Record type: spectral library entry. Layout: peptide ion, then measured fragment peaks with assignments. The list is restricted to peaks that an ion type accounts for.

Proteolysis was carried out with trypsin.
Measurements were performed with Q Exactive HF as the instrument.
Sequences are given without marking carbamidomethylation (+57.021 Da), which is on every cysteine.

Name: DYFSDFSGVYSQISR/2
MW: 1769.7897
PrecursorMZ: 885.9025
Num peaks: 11
120.081 100 imm(F)
136.076 19 imm(Y)
175.118 16 y1
251.102 81 a2
279.098 23 b2
350.135 14 int FSD
590.321 14 y5
753.388 28 y6
909.476 37 y8
996.512 33 y9
1143.580 14 y10
Conf.: almost certain

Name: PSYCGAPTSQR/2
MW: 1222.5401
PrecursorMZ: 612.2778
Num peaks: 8
136.076 100 imm(Y)
157.097 77 a2
167.082 38 b2-H2O
185.092 72 b2
588.309 64 y5
716.367 68 y7
876.397 50 y8
1126.498 45 y10
Conf.: almost certain